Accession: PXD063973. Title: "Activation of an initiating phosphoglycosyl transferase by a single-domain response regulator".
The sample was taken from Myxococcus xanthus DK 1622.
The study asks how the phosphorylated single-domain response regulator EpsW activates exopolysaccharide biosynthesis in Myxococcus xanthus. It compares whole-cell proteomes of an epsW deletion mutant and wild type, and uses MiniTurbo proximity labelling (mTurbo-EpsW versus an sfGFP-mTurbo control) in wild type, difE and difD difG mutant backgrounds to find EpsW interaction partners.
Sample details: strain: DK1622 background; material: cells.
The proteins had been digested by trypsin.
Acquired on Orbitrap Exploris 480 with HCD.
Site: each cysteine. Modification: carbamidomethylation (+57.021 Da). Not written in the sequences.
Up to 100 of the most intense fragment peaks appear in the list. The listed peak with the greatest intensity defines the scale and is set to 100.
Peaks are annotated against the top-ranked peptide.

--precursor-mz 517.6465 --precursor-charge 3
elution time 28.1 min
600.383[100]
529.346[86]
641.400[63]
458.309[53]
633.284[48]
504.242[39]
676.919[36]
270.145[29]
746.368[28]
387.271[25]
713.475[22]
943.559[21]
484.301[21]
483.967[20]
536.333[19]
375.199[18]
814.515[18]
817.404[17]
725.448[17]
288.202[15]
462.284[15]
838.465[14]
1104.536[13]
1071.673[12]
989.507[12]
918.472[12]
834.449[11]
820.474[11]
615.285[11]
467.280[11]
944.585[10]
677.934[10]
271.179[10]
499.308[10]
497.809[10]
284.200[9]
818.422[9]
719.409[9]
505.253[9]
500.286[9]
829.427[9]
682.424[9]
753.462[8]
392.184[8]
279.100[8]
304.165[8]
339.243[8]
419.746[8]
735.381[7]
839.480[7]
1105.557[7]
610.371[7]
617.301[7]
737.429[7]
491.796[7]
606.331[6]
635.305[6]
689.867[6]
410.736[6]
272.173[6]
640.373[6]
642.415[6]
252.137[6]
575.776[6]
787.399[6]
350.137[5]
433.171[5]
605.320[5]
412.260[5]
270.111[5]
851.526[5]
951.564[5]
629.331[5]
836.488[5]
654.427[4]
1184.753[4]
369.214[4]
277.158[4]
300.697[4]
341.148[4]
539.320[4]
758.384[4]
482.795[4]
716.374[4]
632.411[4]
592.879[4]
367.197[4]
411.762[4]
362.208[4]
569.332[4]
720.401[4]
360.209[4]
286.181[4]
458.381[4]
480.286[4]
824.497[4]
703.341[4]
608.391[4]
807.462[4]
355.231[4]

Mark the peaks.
{"y2": 288.202, "y3": 387.271, "y4": 458.309, "y5": 529.346, "y6": 600.383, "y6++": 300.697, "y7": 713.475, "y8": 814.515, "y9": 943.559, "y10": 1071.673, "y10++": 536.333, "y11": 1184.753, "y11++": 592.879, "y12++": 641.400, "y13++": 676.919, "y14++": 725.448, "y14+++": 483.967, "b3": 270.145, "b4": 367.197, "b5": 480.286, "b7": 737.429, "b7++": 369.214, "b8": 838.465, "b9": 951.564, "y2-NH3": 271.179, "b3-H2O": 252.137, "b7-H2O": 719.409, "b7-NH3": 720.401, "b7-H2O++": 360.209, "b8-H2O++": 410.736, "b9-H2O++": 467.280, "PLKET internal": 569.332, "y14+++ iso1": 484.301}

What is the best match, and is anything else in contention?
- TPAPLKETLAAAVLR	0.99